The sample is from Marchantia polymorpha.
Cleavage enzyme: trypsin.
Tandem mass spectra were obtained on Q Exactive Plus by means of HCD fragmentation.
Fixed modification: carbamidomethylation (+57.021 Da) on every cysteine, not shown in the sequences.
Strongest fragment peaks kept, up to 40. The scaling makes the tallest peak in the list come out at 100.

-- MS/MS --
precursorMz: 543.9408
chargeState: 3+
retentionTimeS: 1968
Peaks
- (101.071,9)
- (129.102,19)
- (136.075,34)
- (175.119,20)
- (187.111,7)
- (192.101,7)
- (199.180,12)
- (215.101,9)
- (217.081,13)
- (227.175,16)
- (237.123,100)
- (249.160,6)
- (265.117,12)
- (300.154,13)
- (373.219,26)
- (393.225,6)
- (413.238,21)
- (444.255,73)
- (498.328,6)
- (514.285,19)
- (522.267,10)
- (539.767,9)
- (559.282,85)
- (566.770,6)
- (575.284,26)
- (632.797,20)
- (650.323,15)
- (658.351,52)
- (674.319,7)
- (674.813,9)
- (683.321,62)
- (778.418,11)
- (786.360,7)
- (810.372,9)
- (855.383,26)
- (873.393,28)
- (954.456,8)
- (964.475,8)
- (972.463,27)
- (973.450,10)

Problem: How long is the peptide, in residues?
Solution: It has 15 residues.

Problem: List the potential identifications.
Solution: KVAEQDDSVVDAPTR
Estimated probability: 0.99
Close rivals: none close

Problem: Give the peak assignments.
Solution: 101.07 (imm Q); 175.12 (y1); 187.11 (y3++); 215.10 (int VD); 300.15 (int VAE); 373.22 (y3); 444.26 (y4); 559.28 (y5); 658.35 (y6); 786.36 (b7); 855.38 (b8-H2O); 873.39 (b8); 954.46 (b9-H2O); 972.46 (b9)
Likely also present: TYTDANGEKQEFAR [z=3] - 265.12 (b2); 393.23 (y3); 522.27 (y4); 650.32 (y5); 778.42 (y6)